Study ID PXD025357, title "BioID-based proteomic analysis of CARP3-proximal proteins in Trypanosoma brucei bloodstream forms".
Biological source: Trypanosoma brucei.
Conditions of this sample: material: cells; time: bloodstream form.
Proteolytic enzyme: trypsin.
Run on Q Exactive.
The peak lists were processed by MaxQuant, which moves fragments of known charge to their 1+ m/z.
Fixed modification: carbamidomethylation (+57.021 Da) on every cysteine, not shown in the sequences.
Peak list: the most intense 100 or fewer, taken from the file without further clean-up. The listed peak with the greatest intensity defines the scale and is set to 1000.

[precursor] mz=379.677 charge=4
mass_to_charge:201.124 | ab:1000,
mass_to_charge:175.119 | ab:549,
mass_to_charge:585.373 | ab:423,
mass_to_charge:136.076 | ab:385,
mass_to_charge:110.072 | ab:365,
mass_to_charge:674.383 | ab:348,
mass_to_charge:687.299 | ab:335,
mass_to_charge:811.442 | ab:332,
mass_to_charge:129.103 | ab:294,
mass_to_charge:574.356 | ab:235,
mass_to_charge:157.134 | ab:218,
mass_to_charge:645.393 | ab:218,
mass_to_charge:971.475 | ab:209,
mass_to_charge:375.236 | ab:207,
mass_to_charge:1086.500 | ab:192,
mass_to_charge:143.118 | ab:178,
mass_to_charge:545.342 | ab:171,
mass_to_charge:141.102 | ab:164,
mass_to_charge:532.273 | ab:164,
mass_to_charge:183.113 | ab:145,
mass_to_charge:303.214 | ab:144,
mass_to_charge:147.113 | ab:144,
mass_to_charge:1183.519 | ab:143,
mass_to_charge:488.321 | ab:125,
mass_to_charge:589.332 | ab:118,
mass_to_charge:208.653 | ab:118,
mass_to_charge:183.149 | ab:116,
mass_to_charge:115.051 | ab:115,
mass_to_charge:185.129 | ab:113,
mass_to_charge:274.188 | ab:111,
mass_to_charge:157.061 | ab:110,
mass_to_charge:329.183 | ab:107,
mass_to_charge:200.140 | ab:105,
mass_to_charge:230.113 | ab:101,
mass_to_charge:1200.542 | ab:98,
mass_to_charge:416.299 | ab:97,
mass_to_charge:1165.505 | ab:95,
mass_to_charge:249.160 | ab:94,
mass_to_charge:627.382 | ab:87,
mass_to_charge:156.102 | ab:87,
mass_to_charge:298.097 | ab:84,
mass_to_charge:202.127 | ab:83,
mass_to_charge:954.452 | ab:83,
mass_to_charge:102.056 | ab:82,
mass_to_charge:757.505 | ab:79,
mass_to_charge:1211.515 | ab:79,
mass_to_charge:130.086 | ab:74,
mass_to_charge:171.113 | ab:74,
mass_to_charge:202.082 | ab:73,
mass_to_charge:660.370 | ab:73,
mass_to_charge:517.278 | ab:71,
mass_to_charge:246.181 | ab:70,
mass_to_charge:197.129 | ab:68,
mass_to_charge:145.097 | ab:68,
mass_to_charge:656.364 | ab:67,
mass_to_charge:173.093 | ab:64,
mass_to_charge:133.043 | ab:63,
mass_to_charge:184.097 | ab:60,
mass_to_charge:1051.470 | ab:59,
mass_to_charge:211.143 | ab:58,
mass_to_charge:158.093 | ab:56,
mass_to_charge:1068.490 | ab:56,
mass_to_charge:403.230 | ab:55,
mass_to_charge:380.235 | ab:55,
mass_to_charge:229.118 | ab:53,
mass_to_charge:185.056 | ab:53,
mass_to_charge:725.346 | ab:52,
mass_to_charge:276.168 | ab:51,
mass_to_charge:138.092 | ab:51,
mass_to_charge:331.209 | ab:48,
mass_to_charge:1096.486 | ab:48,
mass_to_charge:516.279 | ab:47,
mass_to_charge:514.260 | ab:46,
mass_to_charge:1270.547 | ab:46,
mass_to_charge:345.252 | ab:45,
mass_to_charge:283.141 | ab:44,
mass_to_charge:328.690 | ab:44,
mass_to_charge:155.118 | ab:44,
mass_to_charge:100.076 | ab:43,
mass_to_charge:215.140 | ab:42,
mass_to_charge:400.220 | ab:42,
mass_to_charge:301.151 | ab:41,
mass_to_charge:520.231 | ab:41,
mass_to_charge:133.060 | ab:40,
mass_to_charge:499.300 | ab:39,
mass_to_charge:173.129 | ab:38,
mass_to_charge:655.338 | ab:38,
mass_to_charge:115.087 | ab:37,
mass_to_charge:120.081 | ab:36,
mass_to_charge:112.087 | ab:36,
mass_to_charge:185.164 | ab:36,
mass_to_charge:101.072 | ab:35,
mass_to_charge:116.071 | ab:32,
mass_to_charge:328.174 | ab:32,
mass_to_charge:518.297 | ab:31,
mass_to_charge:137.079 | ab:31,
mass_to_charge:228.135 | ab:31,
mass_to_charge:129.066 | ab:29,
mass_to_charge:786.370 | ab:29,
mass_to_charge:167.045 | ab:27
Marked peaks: 102.056 = E immonium, 110.072 = H immonium, 112.087 = R-NH3 immonium, 133.043 = C(cam) immonium, 158.093 = y1-NH3+, 175.119 = y1+, 200.140 = y3-NH3++, 201.124 = a2+, 202.127 = a2+ isotope, 208.653 = y3++, 229.118 = b2+, 303.214 = y2+, 328.690 = y5-H2O++, 329.183 = y5-NH3++, 416.299 = y3+, 545.342 = y4+, 674.383 = y5+, 811.442 = y6+, 954.452 = y7-NH3+, 971.475 = y7+, 1068.490 = y8-H2O+, 1086.500 = y8+, 1183.519 = y9-NH3+, 1200.542 = y9+, 1270.547 = y10-NH3+
Proposed peptide: DLSNDCHEELKR 99%
Mods: only the fixed ones
Theoretical neutral mass: 1514.6784 Da
Backbone bonds with an ion: 10 of 11
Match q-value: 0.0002
Protein: Activator of Hsp90 ATPase AHSA1-like N-terminal domain-containing protein (Tb10.61.3210, Q388M8)
Position in protein: 31-42
Species: Trypanosoma brucei